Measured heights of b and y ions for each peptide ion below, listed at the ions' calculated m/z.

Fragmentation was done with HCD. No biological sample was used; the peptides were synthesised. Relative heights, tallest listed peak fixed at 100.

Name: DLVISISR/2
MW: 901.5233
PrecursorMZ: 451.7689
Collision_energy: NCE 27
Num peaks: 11
175.119 3 y1
229.118 76 b2
262.151 4 y2
288.179 2 y5 2+
328.187 32 b3
337.713 3 y6 2+
375.235 7 y3
441.271 2 b4
462.267 66 y4
575.351 100 y5
674.420 48 y6

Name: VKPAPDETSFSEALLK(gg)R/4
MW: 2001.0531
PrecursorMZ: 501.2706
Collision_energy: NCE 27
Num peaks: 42
175.119 18 y1
228.171 28 b2
247.160 1 b5 2+
265.674 8 y3 2+
304.674 8 b6 2+
322.216 14 y4 2+
325.223 2 b3
357.735 8 y5 2+
359.873 3 y8 3+
369.195 9 b7 2+
388.884 1 y9 3+
396.261 7 b4
417.257 53 y2
419.719 4 b8 2+
422.256 3 y6 2+
422.566 1 y10 3+
463.235 1 b9 2+
465.772 18 y7 2+
530.341 100 y3
536.274 3 y13 3+
539.306 18 y8 2+
580.285 6 b11 2+
582.822 20 y9 2+
592.304 5 y15 3+
608.340 14 b6
633.346 13 y10 2+
635.002 2 y16 3+
643.425 55 y4
644.806 6 b12 2+
697.867 3 y11 2+
714.462 46 y5
737.383 17 b7
755.381 4 y12 2+
803.907 7 y13 2+
838.430 4 b8
839.426 3 y14 2+
843.505 20 y6
925.463 4 b9
930.537 27 y7
1072.531 2 b10
1077.605 4 y8
1164.637 2 y9

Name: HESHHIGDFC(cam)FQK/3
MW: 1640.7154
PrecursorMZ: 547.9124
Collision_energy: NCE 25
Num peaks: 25
147.113 11 y1
267.109 12 b2
275.171 2 y2
314.633 98 b5 2+
354.141 2 b3
371.175 65 b6 2+
399.686 6 b7 2+
422.240 3 y3
457.199 22 b8 2+
491.200 35 b4
507.739 10 y8 2+
530.733 7 b9 2+
576.269 37 y9 2+
582.270 4 y4
610.749 26 b10 2+
628.259 23 b5
644.798 2 y10 2+
684.283 20 b11 2+
688.314 24 y11 2+
729.339 12 y5
748.312 16 b12 2+
752.836 27 y12 2+
844.366 7 y6
901.387 100 y7
1014.471 35 y8

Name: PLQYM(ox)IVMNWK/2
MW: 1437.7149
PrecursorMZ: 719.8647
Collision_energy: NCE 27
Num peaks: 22
147.113 19 y1
211.144 60 b2
333.192 36 y2
339.203 95 b3
447.235 36 y3
502.266 20 b4
550.767 3 y8 2+
578.276 59 y4
614.796 32 y9 2+
649.301 22 b5
671.338 15 y10 2+
677.344 47 y5
762.385 26 b6
790.428 38 y6
861.454 30 b7
937.463 46 y7
992.494 15 b8
1100.527 100 y8
1106.537 20 b9
1228.585 79 y9
1292.617 6 b10
1341.669 21 y10

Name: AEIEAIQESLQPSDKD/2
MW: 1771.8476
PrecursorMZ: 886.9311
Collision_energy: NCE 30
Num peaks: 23
134.045 4 y1
201.087 25 b2
262.140 7 y2
314.171 30 b3
377.167 7 y3
443.214 12 b4
445.217 4 y8 2+
464.199 5 y4
514.251 28 b5
561.251 100 y5
627.335 9 b6
689.310 7 y6
755.393 4 b7
802.394 5 y7
820.412 3 b15 2+
851.413 2 y15 2+
884.436 5 b8
889.426 14 y8
1018.469 14 y9
1146.527 17 y10
1259.611 13 y11
1330.649 13 y12
1459.691 4 y13

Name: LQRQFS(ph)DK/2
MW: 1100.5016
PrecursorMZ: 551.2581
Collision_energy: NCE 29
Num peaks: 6
147.113 100 y1
242.150 28 b2
262.140 33 y2
398.251 38 b3
526.310 18 b4
673.378 45 b5

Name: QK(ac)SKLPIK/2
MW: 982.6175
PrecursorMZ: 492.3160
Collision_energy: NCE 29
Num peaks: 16
147.113 100 y1
260.197 14 y2
299.171 21 b2
357.250 89 y3
362.721 12 b6 2+
386.203 2 b3
419.263 15 b7 2+
428.287 10 y7 2+
470.334 26 y4
514.298 3 b4
598.429 9 y5
627.382 12 b5
685.461 78 y6
724.435 2 b6
837.519 16 b7
855.566 12 y7

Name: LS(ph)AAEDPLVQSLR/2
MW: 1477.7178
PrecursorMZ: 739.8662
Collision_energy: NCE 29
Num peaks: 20
175.119 4 y1
281.090 5 b2
288.203 3 y2
352.127 3 b3
375.235 9 y3
406.753 6 y7 2+
423.164 3 b4
464.267 2 y8 2+
503.294 22 y4
552.207 2 b5
599.825 5 y11 2+
602.362 8 y5
667.233 2 b6
715.446 5 y6
812.499 100 y7
927.526 40 y8
976.439 1 b9
1056.568 25 y9
1127.605 13 y10
1198.643 6 y11